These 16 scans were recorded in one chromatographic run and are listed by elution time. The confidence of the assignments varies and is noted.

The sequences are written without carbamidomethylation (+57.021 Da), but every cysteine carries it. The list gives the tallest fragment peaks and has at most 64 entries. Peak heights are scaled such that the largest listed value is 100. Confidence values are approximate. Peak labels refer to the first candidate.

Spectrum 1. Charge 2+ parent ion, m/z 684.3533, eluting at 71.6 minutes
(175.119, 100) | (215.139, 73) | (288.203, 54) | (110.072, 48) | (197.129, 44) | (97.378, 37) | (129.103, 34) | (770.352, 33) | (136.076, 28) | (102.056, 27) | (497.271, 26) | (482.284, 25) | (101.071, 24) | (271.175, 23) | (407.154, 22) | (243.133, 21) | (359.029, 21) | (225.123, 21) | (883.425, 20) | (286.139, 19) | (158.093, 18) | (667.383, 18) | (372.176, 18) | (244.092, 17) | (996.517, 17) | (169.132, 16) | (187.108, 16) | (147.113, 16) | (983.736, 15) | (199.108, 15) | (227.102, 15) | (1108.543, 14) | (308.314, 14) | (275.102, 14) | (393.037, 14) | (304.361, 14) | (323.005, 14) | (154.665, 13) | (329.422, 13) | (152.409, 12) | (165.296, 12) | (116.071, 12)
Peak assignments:
y1: 175.12
y6: 770.35
y8: 996.52
b2: 243.13
b3: 372.18
y1-NH3: 158.09
y9-NH3: 1108.54
b2-H2O: 225.12
a1: 102.06
a2: 215.14
imm. Q: 101.07
imm. H: 110.07
Possible sequences:
1) EIEILSQNHER | 99%
PTMs: none; Precursor error: +5.8 ppm; Source protein: Dynein regulatory complex subunit 2 (DRC2, A8JB22); Location: 86-96

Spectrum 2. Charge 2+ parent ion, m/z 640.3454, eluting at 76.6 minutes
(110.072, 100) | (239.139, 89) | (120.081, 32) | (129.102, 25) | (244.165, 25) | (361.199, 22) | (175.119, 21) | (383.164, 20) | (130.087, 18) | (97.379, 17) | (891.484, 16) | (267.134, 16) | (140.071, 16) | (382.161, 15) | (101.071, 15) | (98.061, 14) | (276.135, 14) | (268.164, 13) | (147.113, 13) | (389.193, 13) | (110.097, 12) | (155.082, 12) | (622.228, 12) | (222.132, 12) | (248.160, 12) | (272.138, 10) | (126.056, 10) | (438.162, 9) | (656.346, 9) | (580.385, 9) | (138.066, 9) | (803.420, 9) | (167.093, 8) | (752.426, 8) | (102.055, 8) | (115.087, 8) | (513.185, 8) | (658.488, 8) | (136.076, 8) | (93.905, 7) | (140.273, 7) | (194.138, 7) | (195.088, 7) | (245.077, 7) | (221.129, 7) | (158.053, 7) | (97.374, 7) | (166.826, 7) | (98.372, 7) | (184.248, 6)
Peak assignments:
y1: 147.11
y2: 248.16
b4: 389.19
b6(2+): 272.14
b7: 656.35
b8: 803.42
y1-H2O: 129.10
y1-NH3: 130.09
a4: 361.20
internal PGL: 268.16
imm. Q: 101.07
imm. H: 110.07
imm. F: 120.08
Possible sequences:
1) PPGHPGLFQTTK | 90%
PTMs: none; Precursor error: +3.3 ppm; Source protein: Uncharacterized protein (CHLRE_13g573500v5, A8HSW0); Location: 58-69

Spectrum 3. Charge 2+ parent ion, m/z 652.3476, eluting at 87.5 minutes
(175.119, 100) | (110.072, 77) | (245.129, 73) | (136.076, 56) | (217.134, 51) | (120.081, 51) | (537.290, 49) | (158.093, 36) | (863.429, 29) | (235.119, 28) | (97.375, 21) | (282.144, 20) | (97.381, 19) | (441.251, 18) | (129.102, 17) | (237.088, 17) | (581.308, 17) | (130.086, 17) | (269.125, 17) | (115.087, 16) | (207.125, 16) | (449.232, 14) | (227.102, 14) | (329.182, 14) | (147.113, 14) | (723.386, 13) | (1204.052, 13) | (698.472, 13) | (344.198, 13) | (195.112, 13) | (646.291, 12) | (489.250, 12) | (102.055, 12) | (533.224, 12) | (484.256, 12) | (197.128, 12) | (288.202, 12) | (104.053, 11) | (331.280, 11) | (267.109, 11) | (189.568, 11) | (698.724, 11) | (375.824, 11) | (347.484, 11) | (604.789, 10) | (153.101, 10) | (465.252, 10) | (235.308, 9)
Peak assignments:
y1: 147.11
y4: 484.26
y5: 581.31
y8: 863.43
b2: 195.11
b4: 441.25
b7: 723.39
y1-H2O: 129.10
y1-NH3: 130.09
y3-H2O: 329.18
internal PFV: 344.20
internal PANPHE: 646.29
imm. E: 102.06
imm. H: 110.07
imm. F: 120.08
Possible sequences:
1) PPFVPANPHEAK | 75%

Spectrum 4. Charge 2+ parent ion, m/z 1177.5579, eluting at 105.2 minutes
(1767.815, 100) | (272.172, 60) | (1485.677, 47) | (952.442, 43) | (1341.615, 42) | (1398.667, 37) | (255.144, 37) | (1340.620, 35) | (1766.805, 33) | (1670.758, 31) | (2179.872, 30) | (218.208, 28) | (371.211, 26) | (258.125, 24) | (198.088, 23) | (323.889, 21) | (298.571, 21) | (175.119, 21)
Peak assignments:
y1: 175.12
y2: 272.17
y10: 952.44
y14: 1340.62
y20: 1766.81
b3: 371.21
y2-NH3: 255.14
y14 isotope: 1341.62
y20 isotope: 1767.82
Possible sequences:
1) LAWAGSPGGASGPGYAATSGYGGSPR isolated at M+2 | 60%

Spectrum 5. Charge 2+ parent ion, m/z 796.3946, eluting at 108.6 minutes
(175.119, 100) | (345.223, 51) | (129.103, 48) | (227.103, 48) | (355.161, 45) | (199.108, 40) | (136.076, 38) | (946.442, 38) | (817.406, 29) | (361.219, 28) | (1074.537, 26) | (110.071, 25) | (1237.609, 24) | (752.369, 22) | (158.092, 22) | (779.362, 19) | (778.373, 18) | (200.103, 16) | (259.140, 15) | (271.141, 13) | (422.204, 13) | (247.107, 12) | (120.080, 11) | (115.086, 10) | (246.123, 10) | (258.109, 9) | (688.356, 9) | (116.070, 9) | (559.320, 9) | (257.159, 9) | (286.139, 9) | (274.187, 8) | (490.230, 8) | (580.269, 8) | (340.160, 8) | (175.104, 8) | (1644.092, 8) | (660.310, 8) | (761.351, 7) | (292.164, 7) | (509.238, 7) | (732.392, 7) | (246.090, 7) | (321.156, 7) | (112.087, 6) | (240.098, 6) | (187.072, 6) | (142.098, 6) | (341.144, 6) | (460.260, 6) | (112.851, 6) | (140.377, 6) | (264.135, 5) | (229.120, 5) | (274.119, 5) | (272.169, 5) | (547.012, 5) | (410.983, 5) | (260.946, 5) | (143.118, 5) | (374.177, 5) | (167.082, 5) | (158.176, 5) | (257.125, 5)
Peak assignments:
y1: 175.12
y2: 274.19
y3: 345.22
y5: 559.32
y6: 688.36
y7: 817.41
y8: 946.44
y9: 1074.54
y10: 1237.61
b2: 227.10
b3: 355.16
y1-NH3: 158.09
y2-NH3: 257.16
a2: 199.11
internal DA: 187.07
internal EV: 229.12
internal EQ-H2O: 240.10
internal EQ: 258.11
internal VDA: 286.14
internal YK: 292.16
imm. R-NH3: 112.09
imm. Y: 136.08
Possible sequences:
1) PEQYKEEEVDAVR | 99%
PTMs: none; Precursor error: +13.9 ppm; Source protein: Cytoplasmic dynein 2 light intermediate chain 1 (D1BLIC, Q7XA07); Location: 345-357

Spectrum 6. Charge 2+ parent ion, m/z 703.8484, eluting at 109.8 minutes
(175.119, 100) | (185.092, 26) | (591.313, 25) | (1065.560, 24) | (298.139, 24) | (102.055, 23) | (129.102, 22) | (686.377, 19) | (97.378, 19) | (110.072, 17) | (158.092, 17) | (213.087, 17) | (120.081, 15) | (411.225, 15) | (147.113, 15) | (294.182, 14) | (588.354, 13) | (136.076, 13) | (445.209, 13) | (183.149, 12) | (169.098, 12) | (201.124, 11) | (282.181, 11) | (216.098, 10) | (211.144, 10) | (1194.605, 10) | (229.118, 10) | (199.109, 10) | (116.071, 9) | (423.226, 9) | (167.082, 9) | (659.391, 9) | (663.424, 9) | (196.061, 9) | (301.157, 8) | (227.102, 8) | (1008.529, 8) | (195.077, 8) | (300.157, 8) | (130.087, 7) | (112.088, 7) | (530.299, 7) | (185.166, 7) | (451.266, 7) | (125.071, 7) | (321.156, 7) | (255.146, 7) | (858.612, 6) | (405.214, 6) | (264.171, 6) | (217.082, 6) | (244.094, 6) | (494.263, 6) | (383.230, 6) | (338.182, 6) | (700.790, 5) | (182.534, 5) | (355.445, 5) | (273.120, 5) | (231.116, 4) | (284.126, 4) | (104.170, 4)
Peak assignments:
y1: 175.12
y2: 338.18
y3: 451.27
y5: 663.42
y8: 1008.53
y9: 1065.56
y10: 1194.61
b2: 213.09
y1-NH3: 158.09
y2-NH3: 321.16
b2-H2O: 195.08
a2: 185.09
internal PEG: 284.13
imm. E: 102.06
imm. R-NH3: 112.09
imm. Y: 136.08
Possible sequences:
1) DPEGSEEVILYR | 99%
PTMs: none; Precursor error: +6.9 ppm; Source protein: Dynein-1-beta heavy chain, flagellar inner arm I1 complex (DHC10, Q9MBF8); Location: 2037-2048

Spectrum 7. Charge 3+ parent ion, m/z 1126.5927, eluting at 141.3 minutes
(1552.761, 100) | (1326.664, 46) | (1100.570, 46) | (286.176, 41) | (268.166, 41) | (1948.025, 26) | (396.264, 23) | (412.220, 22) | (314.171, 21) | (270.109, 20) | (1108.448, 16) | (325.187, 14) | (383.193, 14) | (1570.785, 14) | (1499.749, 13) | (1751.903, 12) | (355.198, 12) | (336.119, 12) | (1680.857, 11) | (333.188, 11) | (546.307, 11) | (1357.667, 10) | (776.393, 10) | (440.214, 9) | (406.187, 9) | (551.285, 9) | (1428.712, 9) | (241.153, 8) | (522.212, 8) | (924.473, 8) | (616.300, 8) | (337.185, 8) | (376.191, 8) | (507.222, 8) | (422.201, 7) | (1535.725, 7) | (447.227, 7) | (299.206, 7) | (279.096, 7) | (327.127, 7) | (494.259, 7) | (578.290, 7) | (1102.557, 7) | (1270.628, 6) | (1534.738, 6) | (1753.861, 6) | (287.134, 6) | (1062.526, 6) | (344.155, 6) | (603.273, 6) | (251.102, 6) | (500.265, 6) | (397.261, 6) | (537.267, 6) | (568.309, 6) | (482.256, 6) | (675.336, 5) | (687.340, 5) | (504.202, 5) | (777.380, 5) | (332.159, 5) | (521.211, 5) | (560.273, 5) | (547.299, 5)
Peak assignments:
y4: 376.19
y5: 447.23
y6: 546.31
y7: 675.34
y8: 776.39
y11: 1100.57
y13: 1326.66
y15: 1552.76
y16: 1680.86
y17: 1751.90
y19: 1948.03
b3: 286.18
b5: 500.27
b15: 1428.71
y15-H2O: 1534.74
y15-NH3: 1535.73
b3-H2O: 268.17
b5-H2O: 482.26
internal DY-CO: 251.10
internal GPD: 270.11
internal DY: 279.10
internal VAK: 299.21
internal VVD: 314.17
internal PQV: 325.19
internal GPDG: 327.13
internal DYG: 336.12
internal KPE-H2O: 337.19
internal KPE: 355.20
internal PDGL: 383.19
internal PEPQV: 551.29
Possible sequences:
1) SVVVDYGLGVGPDGLPVAKPEPEPQVTEVAGSGR isolated at M+2 | 90%
PTMs: none; Source protein: Uncharacterized protein (CHLRE_01g025400v5, A0A2K3E6E5); Location: 3575-3608

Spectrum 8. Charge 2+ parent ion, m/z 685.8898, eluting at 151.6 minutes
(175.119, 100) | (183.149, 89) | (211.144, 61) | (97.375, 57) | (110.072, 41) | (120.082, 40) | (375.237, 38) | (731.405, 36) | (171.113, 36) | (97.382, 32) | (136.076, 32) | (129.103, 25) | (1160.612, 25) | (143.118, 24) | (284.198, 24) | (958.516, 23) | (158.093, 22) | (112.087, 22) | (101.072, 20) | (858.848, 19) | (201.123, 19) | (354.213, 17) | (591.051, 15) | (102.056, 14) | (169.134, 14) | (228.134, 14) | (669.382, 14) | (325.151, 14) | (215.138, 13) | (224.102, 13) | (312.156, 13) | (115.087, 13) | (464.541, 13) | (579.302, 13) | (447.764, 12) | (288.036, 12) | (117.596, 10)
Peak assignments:
y1: 175.12
y3: 375.24
y7: 731.41
y9: 958.52
y11: 1160.61
b2: 211.14
y1-NH3: 158.09
a2: 183.15
a3: 284.20
internal IG-CO: 143.12
internal IG: 171.11
internal TV: 201.12
internal LT: 215.14
internal NI: 228.13
imm. R-NH3: 112.09
Possible sequences:
1) PLTTNIAIGDTVR | 65%

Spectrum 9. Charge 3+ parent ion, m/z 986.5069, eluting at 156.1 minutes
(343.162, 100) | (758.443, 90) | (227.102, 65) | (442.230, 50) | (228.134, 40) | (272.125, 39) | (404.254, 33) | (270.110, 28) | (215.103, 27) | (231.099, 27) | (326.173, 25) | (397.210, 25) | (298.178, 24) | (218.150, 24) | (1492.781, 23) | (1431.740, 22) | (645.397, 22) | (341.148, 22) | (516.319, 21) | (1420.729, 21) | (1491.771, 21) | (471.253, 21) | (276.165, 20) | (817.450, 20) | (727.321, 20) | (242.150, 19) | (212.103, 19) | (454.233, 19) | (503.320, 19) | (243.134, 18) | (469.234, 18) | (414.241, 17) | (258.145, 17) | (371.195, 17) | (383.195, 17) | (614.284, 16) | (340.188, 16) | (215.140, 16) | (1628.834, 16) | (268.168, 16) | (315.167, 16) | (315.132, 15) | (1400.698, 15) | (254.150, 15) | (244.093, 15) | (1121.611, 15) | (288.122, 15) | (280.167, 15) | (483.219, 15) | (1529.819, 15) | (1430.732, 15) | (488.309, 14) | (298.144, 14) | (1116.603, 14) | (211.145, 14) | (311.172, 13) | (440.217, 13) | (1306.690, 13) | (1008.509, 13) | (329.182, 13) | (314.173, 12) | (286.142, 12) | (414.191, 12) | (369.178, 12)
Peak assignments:
y2: 276.17
y8: 1008.51
y9: 1121.61
y11: 1306.69
y12: 1420.73
y13: 1491.77
y14: 1628.83
b3: 268.17
y5-NH3(2+): 315.17
y13 isotope: 1492.78
Possible sequences:
1) GLPVTEAPEVFGMHANANISFQLQETR isolated at M+1 | 75%

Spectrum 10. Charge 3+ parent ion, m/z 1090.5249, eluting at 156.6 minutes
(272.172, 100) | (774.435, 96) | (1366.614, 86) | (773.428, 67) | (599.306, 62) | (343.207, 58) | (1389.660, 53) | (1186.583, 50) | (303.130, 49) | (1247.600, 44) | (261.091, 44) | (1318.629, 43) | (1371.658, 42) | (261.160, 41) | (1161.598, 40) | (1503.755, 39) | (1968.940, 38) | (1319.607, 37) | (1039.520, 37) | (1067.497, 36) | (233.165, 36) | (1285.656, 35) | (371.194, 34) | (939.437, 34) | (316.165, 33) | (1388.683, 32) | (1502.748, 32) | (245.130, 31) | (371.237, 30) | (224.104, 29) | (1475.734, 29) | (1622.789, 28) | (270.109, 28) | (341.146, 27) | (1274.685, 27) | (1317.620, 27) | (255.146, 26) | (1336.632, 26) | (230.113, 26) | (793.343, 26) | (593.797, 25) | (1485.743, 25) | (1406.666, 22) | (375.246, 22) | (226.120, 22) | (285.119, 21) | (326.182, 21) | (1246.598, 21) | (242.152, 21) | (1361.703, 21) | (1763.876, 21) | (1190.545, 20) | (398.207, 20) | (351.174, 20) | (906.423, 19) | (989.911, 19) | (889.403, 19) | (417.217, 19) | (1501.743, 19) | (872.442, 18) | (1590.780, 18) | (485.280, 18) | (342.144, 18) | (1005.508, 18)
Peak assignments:
y6: 793.34
y7: 906.42
y8: 1005.51
y10: 1161.60
y11: 1274.69
y12: 1361.70
y13: 1475.73
y14: 1590.78
y18: 1968.94
y23(2+): 1247.60
y7-NH3: 889.40
b3-H2O: 270.11
b4-H2O: 341.15
Possible sequences:
1) ESAATGAADPFAPLPSGHDNSLGVVLTQEMER isolated at M+2 | 90%
PTMs: none; Source protein: AAA+ ATPase domain-containing protein (CHLRE_06g265950v5, A0A2K3DN16); Location: 5096-5127

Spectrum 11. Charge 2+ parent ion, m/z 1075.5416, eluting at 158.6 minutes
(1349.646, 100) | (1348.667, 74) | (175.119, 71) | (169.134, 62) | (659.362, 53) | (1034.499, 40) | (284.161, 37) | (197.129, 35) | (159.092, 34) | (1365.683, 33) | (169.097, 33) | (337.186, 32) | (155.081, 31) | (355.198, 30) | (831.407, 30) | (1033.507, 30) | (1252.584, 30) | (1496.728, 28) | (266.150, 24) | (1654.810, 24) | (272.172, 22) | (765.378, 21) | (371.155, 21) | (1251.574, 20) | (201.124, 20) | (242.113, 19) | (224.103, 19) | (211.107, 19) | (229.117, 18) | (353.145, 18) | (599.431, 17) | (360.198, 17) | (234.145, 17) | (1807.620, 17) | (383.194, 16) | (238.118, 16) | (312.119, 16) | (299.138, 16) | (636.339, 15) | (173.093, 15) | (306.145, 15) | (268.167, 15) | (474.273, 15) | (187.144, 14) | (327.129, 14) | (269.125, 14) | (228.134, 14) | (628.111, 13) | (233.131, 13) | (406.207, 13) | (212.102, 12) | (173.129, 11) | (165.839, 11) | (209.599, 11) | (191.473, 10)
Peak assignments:
y1: 175.12
y5: 636.34
y6: 765.38
y9: 1034.50
y11: 1252.58
y12: 1349.65
y13: 1496.73
y15: 1654.81
b2: 229.12
b2-H2O: 211.11
a2: 201.12
internal PVS-H2O: 266.15
internal APV: 268.17
internal PVS: 284.16
internal SAF: 306.15
internal APVS: 355.20
internal DAPV: 383.19
Possible sequences:
1) LDAPVSAFPAFPGN(+0.98)EANYLR | 80%

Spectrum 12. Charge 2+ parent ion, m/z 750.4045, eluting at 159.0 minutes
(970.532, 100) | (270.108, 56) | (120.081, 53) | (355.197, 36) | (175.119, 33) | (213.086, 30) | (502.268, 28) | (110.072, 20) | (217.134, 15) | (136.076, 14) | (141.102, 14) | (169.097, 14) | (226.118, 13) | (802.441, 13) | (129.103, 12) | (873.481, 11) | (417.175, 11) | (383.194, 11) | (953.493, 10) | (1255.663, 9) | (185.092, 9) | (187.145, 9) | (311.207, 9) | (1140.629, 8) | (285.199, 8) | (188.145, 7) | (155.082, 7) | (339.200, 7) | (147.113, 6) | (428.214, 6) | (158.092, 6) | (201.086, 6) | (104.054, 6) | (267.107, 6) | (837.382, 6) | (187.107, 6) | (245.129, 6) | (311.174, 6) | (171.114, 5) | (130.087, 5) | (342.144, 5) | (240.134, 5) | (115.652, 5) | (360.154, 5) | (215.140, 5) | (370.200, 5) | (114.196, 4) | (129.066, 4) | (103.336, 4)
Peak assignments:
y1: 175.12
y7: 802.44
y8: 873.48
y9: 970.53
y11: 1140.63
y12: 1255.66
b2: 245.13
b3: 360.15
b4: 417.18
y1-NH3: 158.09
b3-H2O: 342.14
a2: 217.13
internal AG: 129.07
internal PA-CO: 141.10
internal PA: 169.10
internal GL: 171.11
internal PD-CO: 185.09
internal PD: 213.09
internal PAG: 226.12
internal PDG: 270.11
internal GLPA: 339.20
internal PDGL: 383.19
internal GLQE: 428.21
imm. F: 120.08
Possible sequences:
1) FPDGLPAGLQEVTR | 99%
PTMs: none; Precursor error: +11.0 ppm

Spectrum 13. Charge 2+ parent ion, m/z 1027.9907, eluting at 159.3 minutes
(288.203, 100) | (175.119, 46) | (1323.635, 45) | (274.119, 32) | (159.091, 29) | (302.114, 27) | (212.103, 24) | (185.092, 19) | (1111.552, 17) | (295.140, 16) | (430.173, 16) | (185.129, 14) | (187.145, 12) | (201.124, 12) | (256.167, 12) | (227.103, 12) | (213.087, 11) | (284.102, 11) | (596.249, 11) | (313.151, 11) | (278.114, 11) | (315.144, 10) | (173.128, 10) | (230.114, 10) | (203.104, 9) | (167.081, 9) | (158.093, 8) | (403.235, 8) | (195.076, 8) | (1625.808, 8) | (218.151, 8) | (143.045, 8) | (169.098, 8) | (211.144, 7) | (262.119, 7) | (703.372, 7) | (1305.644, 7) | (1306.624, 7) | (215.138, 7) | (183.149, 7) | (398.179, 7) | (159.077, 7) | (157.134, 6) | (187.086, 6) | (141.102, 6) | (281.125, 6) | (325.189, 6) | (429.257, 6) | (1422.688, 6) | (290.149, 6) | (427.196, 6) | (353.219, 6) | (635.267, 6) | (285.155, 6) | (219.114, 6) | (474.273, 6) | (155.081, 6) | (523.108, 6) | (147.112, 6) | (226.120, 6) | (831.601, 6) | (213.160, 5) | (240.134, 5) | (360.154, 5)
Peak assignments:
y1: 175.12
y2: 288.20
y3: 403.24
y4: 474.27
y7: 703.37
y10: 1111.55
y12: 1323.64
y13: 1422.69
b2: 302.11
b3: 430.17
y1-NH3: 158.09
b2-H2O: 284.10
a2: 274.12
internal TG: 159.08
internal TV-CO: 173.13
internal PD-CO: 185.09
internal TV: 201.12
internal TT: 203.10
internal QT-H2O: 212.10
internal PD: 213.09
internal FA: 219.11
internal QT: 230.11
internal FN: 262.12
internal WQ: 315.14
internal PDF: 360.15
imm. W: 159.09
Possible sequences:
1) DWQTTVPDFNFATGADLR isolated at M+1 | 99%
PTMs: none; Source protein: Subtilase-like serine protease (VLE, A9ZNH0); Location: 773-790

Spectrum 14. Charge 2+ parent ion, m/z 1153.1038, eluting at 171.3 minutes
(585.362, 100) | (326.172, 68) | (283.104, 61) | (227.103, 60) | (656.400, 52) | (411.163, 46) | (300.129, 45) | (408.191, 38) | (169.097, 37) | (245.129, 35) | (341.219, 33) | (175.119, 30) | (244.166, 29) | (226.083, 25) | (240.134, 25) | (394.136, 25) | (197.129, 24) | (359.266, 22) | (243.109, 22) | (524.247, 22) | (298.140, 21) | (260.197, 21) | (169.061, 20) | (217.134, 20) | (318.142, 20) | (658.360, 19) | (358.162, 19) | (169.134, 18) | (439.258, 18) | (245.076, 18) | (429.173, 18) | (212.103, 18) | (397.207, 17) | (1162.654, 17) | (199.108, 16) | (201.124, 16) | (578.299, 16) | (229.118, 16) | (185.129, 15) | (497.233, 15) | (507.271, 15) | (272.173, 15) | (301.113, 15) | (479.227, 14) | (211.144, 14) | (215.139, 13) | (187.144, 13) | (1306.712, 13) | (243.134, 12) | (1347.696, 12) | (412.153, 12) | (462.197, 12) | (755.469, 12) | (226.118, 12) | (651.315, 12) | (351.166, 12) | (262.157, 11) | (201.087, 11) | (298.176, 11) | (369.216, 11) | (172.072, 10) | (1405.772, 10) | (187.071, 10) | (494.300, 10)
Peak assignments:
y2: 260.20
y3: 359.27
y5: 585.36
y6: 656.40
y7: 755.47
y10: 1162.65
y12: 1306.71
y13: 1405.77
b2: 187.07
b3: 301.11
b4: 429.17
b2-H2O: 169.06
b3-H2O: 283.10
b4-H2O: 411.16
b4-NH3: 412.15
b5-H2O: 524.25
internal APE: 298.14
internal GNQ: 300.13
internal PEV: 326.17
internal LDE: 358.16
internal VAPE: 397.21
internal PFY: 408.19
internal PEVL: 439.26
internal PFYVA: 578.30
Possible sequences:
1) EGNQLDEIVGSPFYVAPEVLK isolated at M+1 | 99%
PTMs: none; Source protein: Calcium-dependent protein kinase (CHLRE_19g750597v5, A0A2K3CND8); Location: 188-208

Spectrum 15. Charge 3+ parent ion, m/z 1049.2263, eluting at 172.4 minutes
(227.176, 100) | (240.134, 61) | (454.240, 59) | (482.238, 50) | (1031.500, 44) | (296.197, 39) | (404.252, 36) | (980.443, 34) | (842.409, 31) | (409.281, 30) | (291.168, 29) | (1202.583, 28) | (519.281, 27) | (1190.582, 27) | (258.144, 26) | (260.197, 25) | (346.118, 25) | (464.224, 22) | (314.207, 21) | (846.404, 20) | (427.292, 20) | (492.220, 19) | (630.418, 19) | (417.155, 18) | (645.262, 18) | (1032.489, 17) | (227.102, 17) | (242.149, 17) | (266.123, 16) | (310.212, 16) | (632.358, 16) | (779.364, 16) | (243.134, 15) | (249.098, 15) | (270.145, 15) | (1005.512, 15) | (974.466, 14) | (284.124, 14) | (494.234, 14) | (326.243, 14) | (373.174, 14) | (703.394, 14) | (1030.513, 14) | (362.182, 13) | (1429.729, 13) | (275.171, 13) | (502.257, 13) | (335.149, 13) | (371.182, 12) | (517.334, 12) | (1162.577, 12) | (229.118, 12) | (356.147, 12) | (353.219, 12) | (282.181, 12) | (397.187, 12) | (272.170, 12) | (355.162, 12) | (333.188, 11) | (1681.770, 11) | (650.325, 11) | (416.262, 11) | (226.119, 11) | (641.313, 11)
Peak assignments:
y2: 260.20
y5: 517.33
y6: 630.42
b5: 482.24
b7: 650.33
b8: 779.36
b10: 980.44
b12: 1190.58
b16(2+): 842.41
b3-H2O: 270.15
b5-H2O: 464.22
a5: 454.24
a12: 1162.58
Possible sequences:
1) SSIGHPAESNPLHQLDVIGNFVSDLGSIIK isolated at M+1 | 80%
2) SSIGHPAESNPLHQLDVIGN(+0.98)FVSDLGSIIK | 10%
Either deamidation, or the instrument picked a heavier isotope.
Source protein: Cilia- and flagella-associated protein 73 (FAP73, M1V4Y8); Location: 260-289

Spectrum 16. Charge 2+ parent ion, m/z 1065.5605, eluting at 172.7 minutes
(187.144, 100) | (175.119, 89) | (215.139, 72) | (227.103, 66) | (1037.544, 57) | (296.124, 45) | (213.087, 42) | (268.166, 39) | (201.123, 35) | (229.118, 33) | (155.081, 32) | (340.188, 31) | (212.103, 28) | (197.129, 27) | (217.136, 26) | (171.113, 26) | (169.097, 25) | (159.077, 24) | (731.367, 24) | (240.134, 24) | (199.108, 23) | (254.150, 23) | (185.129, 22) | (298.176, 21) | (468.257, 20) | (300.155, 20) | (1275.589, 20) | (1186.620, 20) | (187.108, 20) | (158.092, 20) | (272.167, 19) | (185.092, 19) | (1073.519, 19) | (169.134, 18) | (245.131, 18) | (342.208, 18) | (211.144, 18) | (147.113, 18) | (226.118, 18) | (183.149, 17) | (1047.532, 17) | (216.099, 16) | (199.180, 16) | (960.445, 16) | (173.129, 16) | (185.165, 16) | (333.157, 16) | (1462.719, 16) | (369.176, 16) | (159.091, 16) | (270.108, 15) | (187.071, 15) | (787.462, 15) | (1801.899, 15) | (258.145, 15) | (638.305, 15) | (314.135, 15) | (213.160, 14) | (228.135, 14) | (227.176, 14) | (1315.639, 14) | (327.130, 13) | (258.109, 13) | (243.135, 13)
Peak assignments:
y1: 175.12
y6: 731.37
y8: 960.45
y9: 1073.52
y10: 1186.62
y11: 1315.64
y12: 1462.72
y15: 1801.90
b2: 215.14
y1-NH3: 158.09
b2-H2O: 197.13
a2: 187.14
internal LPE: 340.19
Possible sequences:
1) TILPELFELLNDEEVQAR isolated at M+1 | 99%
PTMs: none; Source protein: Uncharacterized protein (CHLRE_12g497000v5, A0A2K3D3I5); Location: 241-258

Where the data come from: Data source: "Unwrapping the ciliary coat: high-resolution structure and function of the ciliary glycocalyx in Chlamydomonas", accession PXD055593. The specimen is from Chlamydomonas reinhardtii. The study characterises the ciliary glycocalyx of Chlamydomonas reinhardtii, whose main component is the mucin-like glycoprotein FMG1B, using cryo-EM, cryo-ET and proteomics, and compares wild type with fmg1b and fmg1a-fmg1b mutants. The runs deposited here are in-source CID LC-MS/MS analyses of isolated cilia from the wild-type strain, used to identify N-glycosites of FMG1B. Sample details: strain: M32; genotype: wild type; material: isolated cilia. The protease here was trypsin. MS2 spectra: HCD, acquired on Q Exactive HF.